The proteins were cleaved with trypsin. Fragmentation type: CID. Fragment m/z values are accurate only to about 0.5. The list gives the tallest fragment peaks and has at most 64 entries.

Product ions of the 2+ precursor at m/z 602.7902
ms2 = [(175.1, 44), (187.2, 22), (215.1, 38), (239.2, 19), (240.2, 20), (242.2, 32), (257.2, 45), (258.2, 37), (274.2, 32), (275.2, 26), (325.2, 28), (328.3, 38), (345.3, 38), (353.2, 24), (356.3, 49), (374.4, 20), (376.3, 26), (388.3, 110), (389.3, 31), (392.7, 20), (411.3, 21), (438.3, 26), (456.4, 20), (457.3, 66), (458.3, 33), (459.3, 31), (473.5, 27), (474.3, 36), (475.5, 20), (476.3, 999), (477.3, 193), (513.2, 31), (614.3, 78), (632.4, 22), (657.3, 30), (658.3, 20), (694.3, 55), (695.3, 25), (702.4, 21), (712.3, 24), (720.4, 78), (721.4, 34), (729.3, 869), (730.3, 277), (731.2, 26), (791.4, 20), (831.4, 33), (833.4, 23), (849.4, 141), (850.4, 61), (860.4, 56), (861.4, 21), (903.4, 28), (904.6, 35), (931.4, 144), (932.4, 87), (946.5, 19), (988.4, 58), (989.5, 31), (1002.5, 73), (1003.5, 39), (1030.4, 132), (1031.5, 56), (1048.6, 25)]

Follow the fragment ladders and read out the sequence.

A neutral mass of 1203.566 Da follows from the precursor at m/z 602.7902 with charge 2+.

Start at 19.018 (water plus a proton) and follow the y series from the C-terminus:
y1 175.1: +156.1 = R
y2 274.2: +99.1 = V
y3 345.3: +71.1 = A
y4 476.3: +131.0 = M
y6 720.4: +244.1 = maybe D + E, or F + P, or L/I + M, or M(+15.99) + P; order not shown
y7 849.4: +129.0 = E
Gap from the last y ion to MH+: 355.2 = a gap that this step does not resolve

Stepping through the b ions from the N-terminus, beginning from a proton (1.007):
b ion 356.3: +355.3 = a gap that this step does not resolve
b ion 614.3: +258.0 = tentatively E + E
b ion 729.3: +115.0 = D
b ion 860.4: +131.1 = M
b ion 931.4: +71.0 = A
b ion 1030.4: +99.0 = V
Taking water and the last b ion from MH+ leaves 156.2 = R

Across the two ladders, b 614.3 to the complement of y 720.4: 129.1 = E

From these steps alone: {355.3}EEDMAVR.

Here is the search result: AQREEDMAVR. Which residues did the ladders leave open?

Gap 355.3 -> AQR (355.197)
The whole peptide comes to 1203.567 Da, against 1203.566 measured.

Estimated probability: 0.99
Ion assignments:
175.1 y1
274.2 y2
345.3 y3
476.3 y4
720.4 y6
849.4 y7
356.3 b3
614.3 b5
729.3 b6
860.4 b7
931.4 b8
1030.4 b9
257.2 y2-NH3
702.4 y6-H2O
831.4 y7-H2O
712.3 b6-NH3
903.4 a8
1002.5 a9
477.3 y4 13C
721.4 y6 13C
730.3 b6 13C
850.4 y7 13C
861.4 b7 13C
932.4 b8 13C
1031.5 b9 13C